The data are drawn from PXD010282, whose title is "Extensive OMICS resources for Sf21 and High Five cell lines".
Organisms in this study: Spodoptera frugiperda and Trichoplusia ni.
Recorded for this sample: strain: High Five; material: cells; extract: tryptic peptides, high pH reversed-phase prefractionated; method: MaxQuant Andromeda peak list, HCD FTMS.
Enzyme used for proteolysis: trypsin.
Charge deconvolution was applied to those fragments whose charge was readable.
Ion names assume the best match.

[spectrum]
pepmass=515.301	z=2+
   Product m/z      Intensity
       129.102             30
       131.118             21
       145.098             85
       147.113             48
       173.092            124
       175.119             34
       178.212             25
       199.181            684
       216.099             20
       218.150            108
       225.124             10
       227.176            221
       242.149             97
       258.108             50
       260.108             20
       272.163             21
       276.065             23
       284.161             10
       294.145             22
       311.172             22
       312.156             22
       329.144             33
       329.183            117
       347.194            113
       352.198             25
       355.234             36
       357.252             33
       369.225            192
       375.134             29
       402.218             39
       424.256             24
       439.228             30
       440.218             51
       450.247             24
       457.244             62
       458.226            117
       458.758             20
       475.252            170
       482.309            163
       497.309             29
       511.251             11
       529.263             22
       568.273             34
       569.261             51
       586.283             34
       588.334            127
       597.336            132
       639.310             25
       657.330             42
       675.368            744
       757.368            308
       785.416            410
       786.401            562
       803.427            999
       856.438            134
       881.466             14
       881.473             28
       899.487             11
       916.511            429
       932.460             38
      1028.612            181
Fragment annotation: 147.113 -> y1+ +K; 218.150 -> y2+ +A; 347.194 -> y3+ +E; 475.252 -> y4+ +Q; 588.334 -> y5+ +I; 675.368 -> y6+ +S; 803.427 -> y7+ +Q; 402.218 -> y7++; 916.511 -> y8+ +L; 458.758 -> y8++; 227.176 -> b2+ +IL; 355.234 -> b3+ +Q; 129.102 -> y1-H2O+; 329.183 -> y3-H2O+; 457.244 -> y4-H2O+; 458.226 -> y4-NH3+; 785.416 -> y7-H2O+; 786.401 -> y7-NH3+; 899.487 -> y8-NH3+; 450.247 -> y8-NH3++; 424.256 -> b4-H2O+; 199.181 -> a2+; 216.099 -> int. QS; 242.149 -> int. LQ; 258.108 -> int. QE; 329.144 -> int. QEA
Assignment: ILQSIQEAK
Probability: 0.99
Alternatives: none
Modified residues: none
Formula: C45H80N12O15
Calculated monoisotopic mass: 1028.5866 Da
Intensity explained: 72%
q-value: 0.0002
Stretches of unproven order: none